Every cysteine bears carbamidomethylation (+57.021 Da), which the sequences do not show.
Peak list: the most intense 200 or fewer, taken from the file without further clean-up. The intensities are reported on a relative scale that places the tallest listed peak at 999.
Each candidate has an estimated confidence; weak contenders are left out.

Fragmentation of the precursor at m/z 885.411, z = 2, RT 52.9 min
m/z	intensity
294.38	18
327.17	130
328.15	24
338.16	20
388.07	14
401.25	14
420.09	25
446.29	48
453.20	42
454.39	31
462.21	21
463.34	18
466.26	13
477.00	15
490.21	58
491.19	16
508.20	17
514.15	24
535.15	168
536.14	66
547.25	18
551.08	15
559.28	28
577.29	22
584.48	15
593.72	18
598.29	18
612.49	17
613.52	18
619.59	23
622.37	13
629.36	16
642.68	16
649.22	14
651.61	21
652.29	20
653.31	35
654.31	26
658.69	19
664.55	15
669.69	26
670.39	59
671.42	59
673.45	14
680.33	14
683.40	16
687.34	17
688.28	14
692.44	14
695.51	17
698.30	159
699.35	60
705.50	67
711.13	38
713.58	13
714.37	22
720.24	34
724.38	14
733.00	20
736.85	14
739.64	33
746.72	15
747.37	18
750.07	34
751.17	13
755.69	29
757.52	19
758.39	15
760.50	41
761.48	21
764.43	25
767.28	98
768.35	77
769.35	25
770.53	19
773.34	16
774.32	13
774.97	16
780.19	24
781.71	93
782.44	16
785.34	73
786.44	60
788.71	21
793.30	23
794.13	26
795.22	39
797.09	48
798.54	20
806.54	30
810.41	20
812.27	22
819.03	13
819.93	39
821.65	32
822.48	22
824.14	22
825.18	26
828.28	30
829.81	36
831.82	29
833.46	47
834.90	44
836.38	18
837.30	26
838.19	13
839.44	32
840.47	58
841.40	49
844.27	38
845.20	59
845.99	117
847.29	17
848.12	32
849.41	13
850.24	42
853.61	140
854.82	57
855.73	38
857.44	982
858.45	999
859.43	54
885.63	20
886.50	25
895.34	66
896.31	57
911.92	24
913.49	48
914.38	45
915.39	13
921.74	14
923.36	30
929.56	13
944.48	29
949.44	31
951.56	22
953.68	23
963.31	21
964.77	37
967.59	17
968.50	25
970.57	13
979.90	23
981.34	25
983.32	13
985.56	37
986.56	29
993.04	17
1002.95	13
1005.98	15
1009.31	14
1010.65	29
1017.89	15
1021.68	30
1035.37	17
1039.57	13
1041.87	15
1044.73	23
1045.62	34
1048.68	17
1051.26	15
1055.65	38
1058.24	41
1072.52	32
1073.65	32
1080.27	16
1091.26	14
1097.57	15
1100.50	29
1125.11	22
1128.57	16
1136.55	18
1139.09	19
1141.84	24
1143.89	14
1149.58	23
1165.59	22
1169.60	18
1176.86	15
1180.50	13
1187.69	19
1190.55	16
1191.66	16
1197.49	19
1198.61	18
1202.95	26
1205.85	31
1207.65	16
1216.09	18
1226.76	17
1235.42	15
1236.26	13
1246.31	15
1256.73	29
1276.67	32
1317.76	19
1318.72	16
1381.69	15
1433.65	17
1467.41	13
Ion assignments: y3 (453.20), y6 (760.50), y7 (857.44), y8 (985.56), y9 (1072.52), y14 2+ (781.71), b5 (420.09), b6 (535.15), b7 (698.30), b8 (785.34), b9 (913.49), y7-H2O (839.44), y7-NH3 (840.47), y8-NH3 (968.50), b8-H2O (767.28), b9-H2O (895.34), b6 iso1 (536.14), b7 iso1 (699.35), y6 iso1 (761.48), y8 iso1 (986.56)
Sequence: (-17.03)-QPPGGDYSQPPPLDYR
Assignment confidence: 99%
Formula: C80H112N20O26; Bond coverage: 8 of 15; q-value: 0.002

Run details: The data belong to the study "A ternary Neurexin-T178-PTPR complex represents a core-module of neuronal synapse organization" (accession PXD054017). The study covers Mus musculus and Rattus norvegicus. Sample details: material: brain membrane fraction; treatment: affinity purification with anti-NXPH3; method: Orbitrap Elite, CID top10. The protease here was trypsin. Peptide fragmentation: CID. Fragment masses are of low resolution, good to about 0.5 m/z.